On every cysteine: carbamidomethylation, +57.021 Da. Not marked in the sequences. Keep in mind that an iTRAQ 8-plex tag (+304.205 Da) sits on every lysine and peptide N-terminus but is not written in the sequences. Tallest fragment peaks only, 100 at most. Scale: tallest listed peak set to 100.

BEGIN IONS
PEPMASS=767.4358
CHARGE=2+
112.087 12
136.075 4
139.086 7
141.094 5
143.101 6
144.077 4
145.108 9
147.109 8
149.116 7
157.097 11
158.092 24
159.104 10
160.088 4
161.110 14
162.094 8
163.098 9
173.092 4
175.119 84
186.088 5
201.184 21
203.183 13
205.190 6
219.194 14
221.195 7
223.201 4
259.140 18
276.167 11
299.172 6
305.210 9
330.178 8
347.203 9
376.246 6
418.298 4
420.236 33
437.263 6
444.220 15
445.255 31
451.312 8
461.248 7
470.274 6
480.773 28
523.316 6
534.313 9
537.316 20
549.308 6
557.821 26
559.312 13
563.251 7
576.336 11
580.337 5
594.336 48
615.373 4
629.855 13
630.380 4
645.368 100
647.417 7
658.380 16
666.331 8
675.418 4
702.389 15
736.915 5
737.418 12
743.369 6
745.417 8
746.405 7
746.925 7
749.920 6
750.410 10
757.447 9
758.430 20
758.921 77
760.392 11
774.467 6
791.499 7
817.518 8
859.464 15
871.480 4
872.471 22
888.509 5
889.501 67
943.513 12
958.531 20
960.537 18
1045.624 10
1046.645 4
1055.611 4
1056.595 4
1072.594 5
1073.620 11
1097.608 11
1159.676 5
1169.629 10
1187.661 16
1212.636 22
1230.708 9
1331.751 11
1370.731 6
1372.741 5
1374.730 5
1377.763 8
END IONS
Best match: DRVVDALNATR (firm)
Elemental formula: C57[13C]7H112N21[15N]O21 | Theoretical neutral mass: 1532.8578 Da | Precursor mass error: -0.5 ppm | Matched intensity: 69% | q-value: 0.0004 | From protein: Mitochondria-targeted chaperonin (CPN60_1, B7FQ72) | Observed mass: 1532.857 Da | Residues whose order the peaks leave open: none
Explained peaks: 112.087 -> imm(R-17) | 158.092 -> y1-17 | 173.092 -> internal AT | 175.119 -> y1 | 186.088 -> internal NA | 259.140 -> y2-17 | 276.167 -> y2 | 299.172 -> internal ALN | 305.210 -> whole tag | 330.178 -> y3-17 | 347.203 -> y3 | 420.236 -> b1 | 444.220 -> y4-17 | 445.255 -> b5^2 | 461.248 -> y4 | 470.274 -> internal RVVD | 480.773 -> b6^2 | 537.316 -> b7^2 | 549.308 -> y10-17^2 | 557.821 -> y10^2 | 559.312 -> b2-17 | 576.336 -> b2 | 594.336 -> b8^2 | 629.855 -> b9^2 | 645.368 -> y6 | 647.417 -> a3 | 658.380 -> b3-17 | 675.418 -> b3 | 743.369 -> y7-17 | 757.447 -> b4-17 | 758.430 -> precursor-18^2 | 758.921 -> precursor-17^2 | 760.392 -> y7 | 774.467 -> b4 | 859.464 -> y8 | 871.480 -> b5-18 | 872.471 -> b5-17 | 889.501 -> b5 | 943.513 -> b6-17 | 958.531 -> y9 | 960.537 -> b6 | 1045.624 -> a7 | 1055.611 -> b7-18 | 1056.595 -> b7-17 | 1073.620 -> b7 | 1097.608 -> y10-17 | 1159.676 -> a8 | 1187.661 -> b8

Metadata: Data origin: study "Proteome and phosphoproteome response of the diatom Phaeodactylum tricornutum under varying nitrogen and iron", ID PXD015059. Sample source (organism): Phaeodactylum tricornutum. Conditions of this sample: material: cells. Digest: trypsin. Acquired on LTQ Orbitrap Velos.